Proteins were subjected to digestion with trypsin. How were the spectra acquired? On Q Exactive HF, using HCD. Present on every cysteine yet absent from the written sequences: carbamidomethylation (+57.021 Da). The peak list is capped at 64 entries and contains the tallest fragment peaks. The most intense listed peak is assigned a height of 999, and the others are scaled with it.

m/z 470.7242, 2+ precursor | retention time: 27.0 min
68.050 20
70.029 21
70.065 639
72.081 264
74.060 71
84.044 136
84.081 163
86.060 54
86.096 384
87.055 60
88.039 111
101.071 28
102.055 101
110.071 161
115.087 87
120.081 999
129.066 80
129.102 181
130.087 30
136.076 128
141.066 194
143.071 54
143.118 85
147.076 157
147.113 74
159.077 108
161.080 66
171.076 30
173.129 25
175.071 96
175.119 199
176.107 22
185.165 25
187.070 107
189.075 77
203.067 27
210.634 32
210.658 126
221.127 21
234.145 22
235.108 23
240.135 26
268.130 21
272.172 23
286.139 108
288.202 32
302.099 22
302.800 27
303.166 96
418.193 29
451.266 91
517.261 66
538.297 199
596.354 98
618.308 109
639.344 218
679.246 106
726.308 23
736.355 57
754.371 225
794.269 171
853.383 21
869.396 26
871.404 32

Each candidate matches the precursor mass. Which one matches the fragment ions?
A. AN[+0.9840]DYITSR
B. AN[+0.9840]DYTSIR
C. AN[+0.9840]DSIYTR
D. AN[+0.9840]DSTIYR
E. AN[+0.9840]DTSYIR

Candidate E, AN[+0.9840]DTSYIR. The matched b and y ions number 6 for A, 7 for B, 6 for C, 7 for D and 9 for E.

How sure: very strong
Assignments:
immonium T	74.06
immonium L/I	86.10
immonium D	88.04
immonium Y	136.08
a2	159.08
y1	175.12
b2	187.07
y2	288.20
b3	302.10
y3	451.27
y4	538.30
y5	639.34
y6-H2O	736.36
y6	754.37
y7	869.40